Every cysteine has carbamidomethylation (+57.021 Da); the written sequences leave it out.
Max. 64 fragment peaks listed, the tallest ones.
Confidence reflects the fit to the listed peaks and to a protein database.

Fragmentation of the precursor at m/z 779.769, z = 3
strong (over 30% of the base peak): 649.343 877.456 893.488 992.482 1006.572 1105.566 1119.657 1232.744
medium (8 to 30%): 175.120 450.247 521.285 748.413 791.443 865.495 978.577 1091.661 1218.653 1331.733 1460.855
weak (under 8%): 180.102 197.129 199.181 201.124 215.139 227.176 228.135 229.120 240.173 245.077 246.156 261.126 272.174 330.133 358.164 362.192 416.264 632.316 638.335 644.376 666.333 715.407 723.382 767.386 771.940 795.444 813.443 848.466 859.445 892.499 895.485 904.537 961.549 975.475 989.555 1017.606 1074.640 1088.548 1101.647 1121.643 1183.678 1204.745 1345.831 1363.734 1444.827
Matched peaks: y1 = 175.120 | IL-28 internal = 199.181 | VT internal = 201.124 | IL internal = 227.176 | VQ internal = 228.135 | LD internal = 229.120 | DE internal = 245.077 | y2 = 246.156 | LDE internal = 358.164 | b6(2+) = 362.192 | y4 = 450.247 | y5 = 521.285 | y6-17 = 632.316 | y6 = 649.343 | b6 = 723.382 | y7 = 748.413 | b14(2+) = 795.444 | y8-18 = 859.445 | a8 = 865.495 | y8 = 877.456 | b8 = 893.488 | a9 = 978.577 | b9-17 = 989.555 | y9 = 992.482 | b9 = 1006.572 | y10-17 = 1088.548 | a10 = 1091.661 | b10-18 = 1101.647 | y10 = 1105.566 | b10 = 1119.657 | a11 = 1204.745 | y11 = 1218.653 | b11 = 1232.744 | y12 = 1331.733 | b12 = 1345.831 | y13 = 1444.827 | b13 = 1460.855
Top hit: KVTQEHGILLILDEVQAGFAR
Conf.: confident
Bonds covered: 13 of 20 | Neutral mass: 2336.285 Da

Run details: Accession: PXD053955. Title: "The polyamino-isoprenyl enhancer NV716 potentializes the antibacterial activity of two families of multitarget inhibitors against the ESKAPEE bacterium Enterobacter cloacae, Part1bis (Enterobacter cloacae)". The sample was prepared from Enterobacter cloacae. Conditions of this sample: strain: ATCC 23355; material: cell lysate; extract: streptavidin enrichment of click-labelled proteins. Proteins were proteolysed with trypsin. Data were collected on Q Exactive Plus. Multiply charged fragments may be listed at their singly charged m/z, since the data were charge-deconvoluted.